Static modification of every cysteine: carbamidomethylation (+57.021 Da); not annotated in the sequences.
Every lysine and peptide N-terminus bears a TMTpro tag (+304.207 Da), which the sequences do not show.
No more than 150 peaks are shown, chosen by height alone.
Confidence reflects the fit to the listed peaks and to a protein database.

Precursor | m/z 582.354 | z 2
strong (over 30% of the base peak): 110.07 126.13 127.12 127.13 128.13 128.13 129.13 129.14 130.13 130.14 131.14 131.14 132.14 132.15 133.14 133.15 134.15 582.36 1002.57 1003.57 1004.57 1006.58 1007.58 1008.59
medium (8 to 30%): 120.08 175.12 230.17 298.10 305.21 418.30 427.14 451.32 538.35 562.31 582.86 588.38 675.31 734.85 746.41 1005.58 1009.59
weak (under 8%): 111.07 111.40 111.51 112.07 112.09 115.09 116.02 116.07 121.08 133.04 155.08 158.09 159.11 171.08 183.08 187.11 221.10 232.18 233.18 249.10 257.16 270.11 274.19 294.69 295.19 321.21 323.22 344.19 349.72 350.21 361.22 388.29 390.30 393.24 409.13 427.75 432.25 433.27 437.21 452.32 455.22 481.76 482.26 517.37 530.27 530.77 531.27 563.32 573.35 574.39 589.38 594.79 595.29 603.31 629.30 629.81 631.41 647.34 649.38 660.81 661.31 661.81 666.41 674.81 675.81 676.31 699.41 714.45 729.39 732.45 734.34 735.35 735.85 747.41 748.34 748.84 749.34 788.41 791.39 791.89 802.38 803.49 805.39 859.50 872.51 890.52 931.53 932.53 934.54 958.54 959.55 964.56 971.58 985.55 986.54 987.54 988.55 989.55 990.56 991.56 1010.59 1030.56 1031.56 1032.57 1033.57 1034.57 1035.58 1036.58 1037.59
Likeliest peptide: IVGGTASVR 99%
Modifications: only the fixed ones
Elemental formula: C44[13C]7H91N13[15N]2O15
Calculated mass: 1162.6995 Da
Bond coverage: 8 of 8
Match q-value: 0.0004
Protein's organism: Homo sapiens
Residues whose order the peaks leave open: none
Interpreted peaks:
  582.36 p^2
  133.15 reporter ion
  134.15 reporter ion
  131.14 reporter ion
  131.14 reporter ion
  127.12 reporter ion
  133.14 reporter ion
  132.14 reporter ion
  130.13 reporter ion
  128.13 reporter ion
  128.13 reporter ion
  129.14 reporter ion
  130.14 reporter ion
  129.13 reporter ion
  127.13 reporter ion
  132.15 reporter ion
  126.13 reporter ion
  175.12 y1
  582.86 p^2 isotope
  746.41 y8
  305.21 whole tag
  418.30 b1
  647.34 y7
  390.30 a1
  890.52 b7
  732.45 b5
  517.37 b2
  872.51 b7-H2O
  803.49 b6
  158.09 y1-NH3
  631.41 b4
  257.16 y2-NH3
  573.35 p-H2O^2
  714.45 b5-H2O
  344.19 y3-NH3
  112.09 imm. R-NH3
  432.25 y4
  729.39 y8-NH3
  747.41 y8 isotope
  361.22 y3
  274.19 y2
  574.39 b3
  971.58 b8-H2O

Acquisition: Material from Homo sapiens was analysed. Digestion enzyme: trypsin. Spectra from Orbitrap Exploris 480, fragmentation method HCD.